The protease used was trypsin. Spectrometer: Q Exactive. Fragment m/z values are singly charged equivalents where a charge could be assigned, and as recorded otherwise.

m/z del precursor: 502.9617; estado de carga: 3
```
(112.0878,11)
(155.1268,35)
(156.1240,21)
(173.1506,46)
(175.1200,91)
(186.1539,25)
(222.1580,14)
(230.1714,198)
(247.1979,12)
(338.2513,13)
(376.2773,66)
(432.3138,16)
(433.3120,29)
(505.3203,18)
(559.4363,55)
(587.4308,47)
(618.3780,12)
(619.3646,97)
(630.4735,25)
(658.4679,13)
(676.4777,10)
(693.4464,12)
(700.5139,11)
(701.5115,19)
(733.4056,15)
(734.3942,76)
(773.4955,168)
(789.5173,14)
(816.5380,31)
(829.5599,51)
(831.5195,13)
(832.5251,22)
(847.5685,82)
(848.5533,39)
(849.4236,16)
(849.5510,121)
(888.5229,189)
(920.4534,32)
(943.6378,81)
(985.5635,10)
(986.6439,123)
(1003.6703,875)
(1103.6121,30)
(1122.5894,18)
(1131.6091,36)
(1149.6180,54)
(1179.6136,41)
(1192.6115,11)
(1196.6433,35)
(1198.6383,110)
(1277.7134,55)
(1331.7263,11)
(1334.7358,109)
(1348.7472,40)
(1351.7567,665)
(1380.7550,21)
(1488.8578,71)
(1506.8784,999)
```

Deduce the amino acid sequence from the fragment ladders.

The precursor m/z of 502.9617 at charge 3+ translates to a neutral mass of 1505.863 Da.

Start at 19.018 (water plus a proton) and follow the y series from the C-terminus:
y1 376.2773: +357.2595 = K(+229.16)
y2 505.3203: +129.0430 = E
y3 619.3646: +114.0443 = N
y4 734.3942: +115.0296 = D
y5 849.4236: +115.0294 = D
y6 920.4534: +71.0298 = A
Step from the last y ion to MH+: 586.42 = K(+229.16) with the terminal +229.16

b ladder from the N-terminus, baseline proton = 1.007:
b1 587.4308: +586.4235 = K(+229.16) with the terminal +229.16
b2 658.4679: +71.0371 = A
b3 773.4955: +115.0276 = D
b4 888.5229: +115.0274 = D
b6 1131.6091: +243.0862 = a gap (could be D + Q, or E + N, or G + W, in either order)
From the final b ion to the whole peptide (MH+ minus water): 357.25 = K(+229.16)

Peptide match (tmt)-K(tmt)ADDNEK(tmt); calc. mass 1505.866 Da.

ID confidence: secure
Peak identities:
- 1506.8784: parent
- 230.1714: whole tag
- 888.5229: b4
- 773.4955: b3
- 619.3646: y3
- 734.3942: y4
- 376.2773: y1
- 559.4363: a1
- 587.4308: b1
- 1131.6091: b6
- 920.4534: y6
- 1103.6121: a6
- 630.4735: a2
- 505.3203: y2
- 849.4236: y5
- 658.4679: b2